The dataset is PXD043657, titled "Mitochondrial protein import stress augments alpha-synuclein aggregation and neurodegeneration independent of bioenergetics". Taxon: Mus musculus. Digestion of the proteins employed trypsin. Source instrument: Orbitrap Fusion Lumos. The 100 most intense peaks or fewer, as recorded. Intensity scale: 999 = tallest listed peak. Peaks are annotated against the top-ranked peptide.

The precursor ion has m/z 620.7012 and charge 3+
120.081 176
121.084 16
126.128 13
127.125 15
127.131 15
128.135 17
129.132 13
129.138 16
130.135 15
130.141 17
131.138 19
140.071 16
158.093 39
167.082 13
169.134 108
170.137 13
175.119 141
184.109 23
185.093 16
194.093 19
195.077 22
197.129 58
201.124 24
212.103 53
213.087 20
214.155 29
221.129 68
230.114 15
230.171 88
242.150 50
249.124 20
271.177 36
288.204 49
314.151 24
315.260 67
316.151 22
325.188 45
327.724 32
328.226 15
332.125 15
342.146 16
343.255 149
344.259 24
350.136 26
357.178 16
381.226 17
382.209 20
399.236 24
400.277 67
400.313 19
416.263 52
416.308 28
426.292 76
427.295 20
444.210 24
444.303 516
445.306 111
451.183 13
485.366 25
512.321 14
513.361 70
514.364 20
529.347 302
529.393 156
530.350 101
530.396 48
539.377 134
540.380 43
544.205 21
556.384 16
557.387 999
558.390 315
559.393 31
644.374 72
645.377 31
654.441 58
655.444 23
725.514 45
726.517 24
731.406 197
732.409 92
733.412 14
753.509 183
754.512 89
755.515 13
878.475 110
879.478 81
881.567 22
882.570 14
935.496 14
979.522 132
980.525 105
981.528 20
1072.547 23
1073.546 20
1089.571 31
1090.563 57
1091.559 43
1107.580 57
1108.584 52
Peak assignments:
y1: 175.119
y2: 288.204
y3: 416.263
y4: 529.347
y5: 644.374
y6: 731.406
y7: 878.475
y8: 979.522
y9: 1107.580
b1: 343.255
b2: 444.303
b3: 557.387
b4: 654.441
b5: 753.509
b6: 881.567
y1-NH3: 158.093
y2-NH3: 271.177
y3-NH3: 399.236
y4-NH3: 512.321
y9-H2O: 1089.571
y9-NH3: 1090.563
b2-H2O: 426.292
b3-H2O: 539.377
a1: 315.260
a2: 416.308
a3: 529.393
a5: 725.514
internal-PV-CO: 169.134
internal-PV: 197.129
internal-QT-H2O: 212.103
internal-LQ-CO: 214.155
internal-TF-CO: 221.129
internal-QT: 230.114
internal-LQ: 242.150
internal-TF: 249.124
internal-SN(deam)L: 316.151
internal-PVQ: 325.188
internal-FSN(deam)-H2O: 332.125
internal-FSN(deam): 350.136
internal-N(deam)LQ: 357.178
internal-SN(deam)LQ: 444.210
internal-TFSN(deam): 451.183
F immonium: 120.081
intact tag: 230.171
tag reporter: 126.128
tag reporter: 127.125
tag reporter: 127.131
tag reporter: 128.135
tag reporter: 129.132
tag reporter: 129.138
tag reporter: 130.135
tag reporter: 130.141
tag reporter: 131.138
F immonium isotope: 121.084
internal-PV-CO isotope: 170.137
b1 isotope: 344.259
b2-H2O isotope: 427.295
b2 isotope: 445.306
y4 isotope: 530.350
a3 isotope: 530.396
b3-H2O isotope: 540.380
b3 isotope: 558.390
b3 2nd isotope: 559.393
y5 isotope: 645.377
b4 isotope: 655.444
a5 isotope: 726.517
y6 isotope: 732.409
y6 2nd isotope: 733.412
b5 isotope: 754.512
b5 2nd isotope: 755.515
y7 isotope: 879.478
b6 isotope: 882.570
y8 isotope: 980.525
y8 2nd isotope: 981.528
y9-NH3 isotope: 1091.559
y9 isotope: 1108.584
Peptide candidates:
- (tmt)-ITIPVQTFSN(deam)LQIR, 0.99
Molecular formula: C82[13C]4H143N20[15N]O24
Calculated monoisotopic mass: 1859.0719 Da
Mass error: +5.3 ppm
Matched intensity: 91%
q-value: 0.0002
Organism: Mus musculus
Observed mass: 1859.082 Da